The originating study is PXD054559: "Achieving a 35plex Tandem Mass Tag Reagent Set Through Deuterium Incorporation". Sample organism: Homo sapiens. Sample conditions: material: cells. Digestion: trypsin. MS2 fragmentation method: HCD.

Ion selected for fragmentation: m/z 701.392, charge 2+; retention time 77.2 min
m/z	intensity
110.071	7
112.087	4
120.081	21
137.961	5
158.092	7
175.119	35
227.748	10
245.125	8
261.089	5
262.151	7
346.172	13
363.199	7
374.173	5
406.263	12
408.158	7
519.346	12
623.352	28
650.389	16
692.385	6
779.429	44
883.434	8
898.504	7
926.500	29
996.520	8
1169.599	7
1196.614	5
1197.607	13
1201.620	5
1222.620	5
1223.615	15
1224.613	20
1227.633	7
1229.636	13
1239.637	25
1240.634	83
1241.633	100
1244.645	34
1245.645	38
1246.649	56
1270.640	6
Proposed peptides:
1. [+304.2071]-TLMEFITSR 0.99
Chemical formula: C56[13C]7H105N13[15N]2O18S | Explained intensity: 38% | Cleavages seen: 8 of 8 | Measured neutral mass: 1400.769 Da | Residues whose order the peaks leave open: none
Fragment ions:
175.119 y1
262.151 y2
363.199 y3
623.352 y5
883.434 y7
996.520 y8
406.263 b1
519.346 b2
650.389 b3
779.429 b4
926.500 b5
158.092 y1-NH3
245.125 y2-NH3
346.172 y3-NH3
898.504 a5
692.385 p-H2O²⁺
374.173 internal LME
408.158 internal MEF
112.087 immonium R-NH3
120.081 immonium F